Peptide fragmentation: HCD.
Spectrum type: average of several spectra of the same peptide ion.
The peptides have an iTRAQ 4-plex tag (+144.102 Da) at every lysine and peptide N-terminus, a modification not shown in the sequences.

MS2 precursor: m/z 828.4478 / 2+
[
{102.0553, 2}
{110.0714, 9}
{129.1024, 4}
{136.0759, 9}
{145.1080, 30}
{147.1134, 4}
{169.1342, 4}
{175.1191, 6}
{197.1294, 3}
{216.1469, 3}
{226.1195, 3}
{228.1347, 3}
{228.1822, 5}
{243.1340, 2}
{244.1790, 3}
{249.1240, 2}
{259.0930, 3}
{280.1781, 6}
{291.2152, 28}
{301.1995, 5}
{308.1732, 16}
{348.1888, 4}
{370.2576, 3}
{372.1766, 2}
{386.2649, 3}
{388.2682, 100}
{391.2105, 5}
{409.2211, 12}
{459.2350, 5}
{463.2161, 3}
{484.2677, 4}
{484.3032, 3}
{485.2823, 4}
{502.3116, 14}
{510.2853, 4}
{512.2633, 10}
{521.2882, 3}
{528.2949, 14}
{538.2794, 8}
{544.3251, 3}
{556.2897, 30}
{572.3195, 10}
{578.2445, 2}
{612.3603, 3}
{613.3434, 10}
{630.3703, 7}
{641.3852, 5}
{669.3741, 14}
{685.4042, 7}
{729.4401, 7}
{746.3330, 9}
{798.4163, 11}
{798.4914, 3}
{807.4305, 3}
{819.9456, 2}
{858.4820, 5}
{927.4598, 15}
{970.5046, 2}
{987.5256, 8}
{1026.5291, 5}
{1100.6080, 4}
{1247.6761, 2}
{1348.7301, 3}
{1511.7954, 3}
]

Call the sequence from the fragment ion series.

Precursor m/z 828.4478, charge 2+, neutral mass 1654.881 Da.

y series, read from the C-terminus, starting from water plus a proton (19.018):
y1 291.2152: +272.1974 = K(+144.10)
y2 388.2682: +97.0530 = P
y3 502.3116: +114.0434 = N
y4 630.3703: +128.0587 = Q
y5 729.4401: +99.0698 = V
y6 858.4820: +129.0419 = E
y7 987.5256: +129.0436 = E
y8 1100.6080: +113.0824 = L/I
y9 1247.6761: +147.0681 = F
y10 1348.7301: +101.0540 = T
Gap from the last y ion to MH+: 307.16 = Y with the terminal +144.10

b series, N-terminal end first, starting from the mass of a proton (1.007):
b1 308.1732: +307.1659 = Y with the terminal +144.10
b2 409.2211: +101.0479 = T
b3 556.2897: +147.0686 = F
b4 669.3741: +113.0844 = L/I
b5 798.4163: +129.0422 = E
b6 927.4598: +129.0435 = E
b7 1026.5291: +99.0693 = V

Matched peptide: YTFIEEVQNPK. Calculated mass: 1654.881 Da. The mass differences alone cannot distinguish L from I.

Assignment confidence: confident, 99%
Labelled peaks: 102.0553 imm E; 136.0759 imm Y; 145.1080 whole tag; 228.1347 internal-VQ; 243.1340 internal-IE; 249.1240 internal-TF; 259.0930 internal-EE; 280.1781 a(1); 291.2152 y(1); 308.1732 b(1); 370.2576 y(2)-H2O; 372.1766 internal-IEE; 388.2682 y(2); 391.2105 b(2)-H2O; 409.2211 b(2); 484.3032 y(3)-H2O; 485.2823 y(3)-NH3; 502.3116 y(3); 528.2949 a(3); 538.2794 b(3)-H2O; 556.2897 b(3); 612.3603 y(4)-H2O; 613.3434 y(4)-NH3; 630.3703 y(4); 641.3852 a(4); 669.3741 b(4); 729.4401 y(5); 798.4163 b(5); 858.4820 y(6); 927.4598 b(6); 970.5046 y(7)-NH3; 987.5256 y(7); 1026.5291 b(7); 1100.6080 y(8); 1247.6761 y(9); 1348.7301 y(10)